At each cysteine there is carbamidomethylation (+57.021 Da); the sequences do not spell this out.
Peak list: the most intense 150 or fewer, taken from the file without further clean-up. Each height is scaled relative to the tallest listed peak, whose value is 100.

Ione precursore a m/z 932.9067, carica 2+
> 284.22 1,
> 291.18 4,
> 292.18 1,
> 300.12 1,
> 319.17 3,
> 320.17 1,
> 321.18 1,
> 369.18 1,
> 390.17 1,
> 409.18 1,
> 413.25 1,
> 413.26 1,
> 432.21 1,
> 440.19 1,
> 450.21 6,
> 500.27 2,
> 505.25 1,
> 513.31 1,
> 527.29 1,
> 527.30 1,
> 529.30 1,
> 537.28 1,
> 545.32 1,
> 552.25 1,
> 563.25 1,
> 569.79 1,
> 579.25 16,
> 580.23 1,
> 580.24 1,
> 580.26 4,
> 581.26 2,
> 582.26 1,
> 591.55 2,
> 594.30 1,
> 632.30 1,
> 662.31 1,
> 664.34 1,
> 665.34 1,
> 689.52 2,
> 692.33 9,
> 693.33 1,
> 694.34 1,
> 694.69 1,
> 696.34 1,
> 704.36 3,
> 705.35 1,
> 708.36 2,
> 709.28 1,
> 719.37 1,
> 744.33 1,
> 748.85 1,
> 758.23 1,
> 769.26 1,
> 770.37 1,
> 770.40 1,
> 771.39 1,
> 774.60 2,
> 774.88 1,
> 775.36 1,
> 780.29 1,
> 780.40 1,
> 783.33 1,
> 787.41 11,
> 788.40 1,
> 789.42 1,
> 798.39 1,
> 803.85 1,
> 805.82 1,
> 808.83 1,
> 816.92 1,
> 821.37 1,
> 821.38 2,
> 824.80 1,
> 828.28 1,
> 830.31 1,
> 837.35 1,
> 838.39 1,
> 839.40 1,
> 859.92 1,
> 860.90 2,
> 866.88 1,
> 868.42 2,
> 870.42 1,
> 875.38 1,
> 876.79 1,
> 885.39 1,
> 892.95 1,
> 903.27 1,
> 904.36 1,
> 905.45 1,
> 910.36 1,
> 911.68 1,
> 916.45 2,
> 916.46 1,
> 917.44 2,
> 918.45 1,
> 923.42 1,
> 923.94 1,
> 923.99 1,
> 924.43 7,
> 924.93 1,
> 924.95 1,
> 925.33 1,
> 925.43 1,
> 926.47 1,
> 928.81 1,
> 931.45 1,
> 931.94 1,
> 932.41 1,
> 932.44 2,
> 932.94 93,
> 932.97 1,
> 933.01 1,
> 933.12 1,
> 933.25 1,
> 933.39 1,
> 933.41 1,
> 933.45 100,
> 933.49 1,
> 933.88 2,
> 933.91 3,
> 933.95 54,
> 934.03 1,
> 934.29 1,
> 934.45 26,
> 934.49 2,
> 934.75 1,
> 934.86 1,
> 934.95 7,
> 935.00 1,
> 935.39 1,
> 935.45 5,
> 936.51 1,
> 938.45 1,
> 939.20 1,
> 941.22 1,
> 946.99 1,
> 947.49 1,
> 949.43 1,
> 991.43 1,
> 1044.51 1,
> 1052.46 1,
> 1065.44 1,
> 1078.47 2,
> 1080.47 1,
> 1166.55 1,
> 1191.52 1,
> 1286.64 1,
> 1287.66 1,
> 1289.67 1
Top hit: [Delta:H(2)C(2)]-EYMEIEQEPYNEHK
Probability correct: 90%
Close rivals: nothing close
Precursor mass error: +0.2 ppm; Intensity explained: 14%; Source protein: ATP-dependent bile acid permease (YBT1, P32386); Position in protein: 1355-1368; Protein's organism: Saccharomyces cerevisiae
Interpreted peaks: 579.25 b4+, 787.41 y6+, 692.33 b5+, 450.21 b3+, 291.18 a2+, 319.17 b2+, 916.45 y7+, 1078.47 b8+, 821.38 b6+, 708.36 y11++, 923.94 prec-H2O++, 527.29 y4+, 949.43 b7+, 1044.51 y8+, 664.34 a5+, 284.22 y2+, 580.23 b4+ iso1, 413.25 y3+, 693.33 b5+ iso1, 770.37 y6-NH3+, 788.40 y6+ iso1, 1286.64 y10+, 1287.66 y10+ iso1, 432.21 b3-H2O+

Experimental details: Taxonomy: Saccharomyces cerevisiae. The sample: strain: BY4741; material: isolated vacuoles; genotype: vps35 deletion; time: stationary phase. Enzyme: trypsin. Fragments were measured at unit resolution, so match them within 0.5 m/z.